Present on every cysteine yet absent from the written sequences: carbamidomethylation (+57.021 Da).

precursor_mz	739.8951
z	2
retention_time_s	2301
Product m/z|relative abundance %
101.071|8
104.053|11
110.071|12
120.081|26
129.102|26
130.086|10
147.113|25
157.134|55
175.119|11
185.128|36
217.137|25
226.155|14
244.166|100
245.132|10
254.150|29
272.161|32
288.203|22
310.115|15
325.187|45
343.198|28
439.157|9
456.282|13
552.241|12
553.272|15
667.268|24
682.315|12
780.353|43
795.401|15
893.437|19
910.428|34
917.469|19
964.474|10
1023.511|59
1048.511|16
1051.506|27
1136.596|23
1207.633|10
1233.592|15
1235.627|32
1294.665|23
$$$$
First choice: ALSAILDIEHGDPK
Probability: 0.99
Mods: none
Molecular formula: C65H107N17O22
Mass error: -1.4 ppm
Bond coverage: 10 of 13
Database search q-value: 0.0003
Protein: Platelet-activating factor acetylhydrolase (Pla2g7, Q60963)
Fragment annotation:
immonium H	110.071
y1-H2O	129.102
y1-NH3	130.086
y1	147.113
a2	157.134
b2	185.128
y2-H2O	226.155
y2	244.166
b3-H2O	254.150
b3	272.161
int. HGD	310.115
b4-H2O	325.187
b4	343.198
int. EHGD	439.157
b5	456.282
y5	553.272
y6	682.315
y7	795.401
y8	910.428
y9	1023.511
y10	1136.596
y11	1207.633
b12	1235.627
y12	1294.665

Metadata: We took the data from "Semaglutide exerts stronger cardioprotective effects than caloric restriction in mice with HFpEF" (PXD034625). Sample organism: Mus musculus. Protease: trypsin. The peptide ions were fragmented by HCD.